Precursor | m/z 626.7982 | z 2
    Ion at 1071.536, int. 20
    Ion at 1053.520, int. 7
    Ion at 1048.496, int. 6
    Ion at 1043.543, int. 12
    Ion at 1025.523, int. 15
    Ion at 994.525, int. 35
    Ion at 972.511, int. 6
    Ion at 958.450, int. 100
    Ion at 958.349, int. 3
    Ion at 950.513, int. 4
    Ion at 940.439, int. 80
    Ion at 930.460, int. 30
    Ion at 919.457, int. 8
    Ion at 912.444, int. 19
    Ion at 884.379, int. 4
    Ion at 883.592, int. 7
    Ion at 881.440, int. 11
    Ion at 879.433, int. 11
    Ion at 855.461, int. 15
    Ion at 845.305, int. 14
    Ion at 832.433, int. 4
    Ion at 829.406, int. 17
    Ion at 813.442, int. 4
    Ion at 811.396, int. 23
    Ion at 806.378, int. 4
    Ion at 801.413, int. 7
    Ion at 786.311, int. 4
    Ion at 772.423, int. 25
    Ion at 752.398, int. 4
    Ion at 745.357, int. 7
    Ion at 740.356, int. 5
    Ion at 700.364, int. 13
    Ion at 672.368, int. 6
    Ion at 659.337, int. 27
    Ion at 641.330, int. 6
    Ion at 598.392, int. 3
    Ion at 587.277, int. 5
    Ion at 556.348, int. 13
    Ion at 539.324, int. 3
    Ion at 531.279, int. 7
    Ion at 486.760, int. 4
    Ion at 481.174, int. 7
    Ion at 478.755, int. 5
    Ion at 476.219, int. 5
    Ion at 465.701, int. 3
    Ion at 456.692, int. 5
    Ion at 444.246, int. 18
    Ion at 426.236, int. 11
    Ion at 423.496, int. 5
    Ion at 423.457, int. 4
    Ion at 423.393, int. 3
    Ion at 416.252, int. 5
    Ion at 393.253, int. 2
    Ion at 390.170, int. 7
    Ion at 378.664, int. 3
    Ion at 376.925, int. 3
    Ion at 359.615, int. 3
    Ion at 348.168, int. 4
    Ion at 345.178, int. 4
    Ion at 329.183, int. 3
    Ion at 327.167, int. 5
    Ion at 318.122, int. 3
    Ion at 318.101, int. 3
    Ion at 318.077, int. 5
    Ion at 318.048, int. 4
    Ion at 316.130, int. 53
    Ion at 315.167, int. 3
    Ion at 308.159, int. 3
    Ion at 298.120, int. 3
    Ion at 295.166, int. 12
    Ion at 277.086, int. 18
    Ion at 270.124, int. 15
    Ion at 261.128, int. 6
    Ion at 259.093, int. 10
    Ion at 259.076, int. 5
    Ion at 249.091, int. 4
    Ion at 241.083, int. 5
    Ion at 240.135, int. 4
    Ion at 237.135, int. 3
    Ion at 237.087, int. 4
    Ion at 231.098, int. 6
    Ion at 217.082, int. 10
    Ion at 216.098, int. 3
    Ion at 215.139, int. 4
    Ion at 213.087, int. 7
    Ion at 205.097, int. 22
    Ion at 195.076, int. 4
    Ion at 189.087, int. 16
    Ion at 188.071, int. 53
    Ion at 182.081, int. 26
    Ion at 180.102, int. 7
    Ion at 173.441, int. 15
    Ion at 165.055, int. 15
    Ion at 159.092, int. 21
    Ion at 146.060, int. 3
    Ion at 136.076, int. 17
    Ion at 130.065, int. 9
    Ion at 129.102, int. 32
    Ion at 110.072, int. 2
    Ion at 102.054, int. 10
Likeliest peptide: SEKVSQLM[Oxidation]EW - almost certain
Modifications: oxidation on M8; Precursor mass error: +1.0 ppm; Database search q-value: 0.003; Organism: Homo sapiens; Observed mass: 1251.582 Da; Order not shown by the fragments: S1-E2
Peak assignments: 102.054 imm(E), 159.092 imm(W), 189.087 a2, 205.097 y1, 217.082 b2, 315.167 int(VSQ), 316.130 y2-H2O, 327.167 b3-H2O, 329.183 int(SQL), 345.178 b3, 390.170 int(LM[Oxidation]E), 416.252 a4, 426.236 b4-H2O, 444.246 b4, 476.219 int(SQLM[Oxidation]), 481.174 y3, 531.279 b5, 641.330 b6-H2O, 659.337 b6, 745.357 y6-CH4SO, 772.423 b7, 855.461 b8-CH4SO, 919.457 b8, 972.511 y8-CH4SO, 1048.496 b9

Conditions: Origin (species): Homo sapiens. No protease was used to prepare these peptides. The experiment used Orbitrap Fusion as its mass spectrometer.